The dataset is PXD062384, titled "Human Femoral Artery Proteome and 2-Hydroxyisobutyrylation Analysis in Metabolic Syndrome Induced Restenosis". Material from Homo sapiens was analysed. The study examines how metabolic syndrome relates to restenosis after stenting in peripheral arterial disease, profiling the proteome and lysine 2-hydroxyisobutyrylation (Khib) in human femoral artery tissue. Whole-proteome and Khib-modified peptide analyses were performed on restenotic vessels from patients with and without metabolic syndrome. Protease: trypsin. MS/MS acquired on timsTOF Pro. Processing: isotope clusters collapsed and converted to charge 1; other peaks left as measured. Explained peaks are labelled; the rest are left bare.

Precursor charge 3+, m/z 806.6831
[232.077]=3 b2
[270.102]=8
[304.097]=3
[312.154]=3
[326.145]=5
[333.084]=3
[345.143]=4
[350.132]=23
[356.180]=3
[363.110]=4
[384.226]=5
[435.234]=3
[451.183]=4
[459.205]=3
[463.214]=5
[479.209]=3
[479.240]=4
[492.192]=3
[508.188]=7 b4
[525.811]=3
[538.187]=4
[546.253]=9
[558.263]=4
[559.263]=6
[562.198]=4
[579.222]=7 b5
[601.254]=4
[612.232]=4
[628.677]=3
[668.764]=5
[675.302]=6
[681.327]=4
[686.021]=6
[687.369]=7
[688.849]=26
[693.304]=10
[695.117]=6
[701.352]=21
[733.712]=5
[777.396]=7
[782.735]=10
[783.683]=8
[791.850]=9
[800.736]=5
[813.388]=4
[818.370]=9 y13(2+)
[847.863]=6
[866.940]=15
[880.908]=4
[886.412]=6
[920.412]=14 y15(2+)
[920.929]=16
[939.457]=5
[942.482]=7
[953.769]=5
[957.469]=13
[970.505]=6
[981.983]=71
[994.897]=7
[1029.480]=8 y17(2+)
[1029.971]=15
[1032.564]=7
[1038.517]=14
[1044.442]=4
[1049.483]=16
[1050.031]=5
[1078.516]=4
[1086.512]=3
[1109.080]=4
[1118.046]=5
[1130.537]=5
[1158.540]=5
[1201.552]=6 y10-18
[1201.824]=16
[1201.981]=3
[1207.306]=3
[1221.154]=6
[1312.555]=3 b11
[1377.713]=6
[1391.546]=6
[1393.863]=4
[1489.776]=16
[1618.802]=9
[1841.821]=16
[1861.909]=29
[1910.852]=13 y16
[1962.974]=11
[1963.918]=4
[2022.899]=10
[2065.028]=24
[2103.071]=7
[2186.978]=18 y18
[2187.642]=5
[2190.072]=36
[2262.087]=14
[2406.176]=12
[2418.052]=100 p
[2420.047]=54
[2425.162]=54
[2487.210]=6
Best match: AC[Carbamidomethyl]EFAGFQC[Carbamidomethyl]QIQFGPHNEQK plus a sodium ion in place of a proton (+21.982 Da), site not determined
Confidence: 25%
Close rivals: -
Precursor neutral mass: 2417.027 Da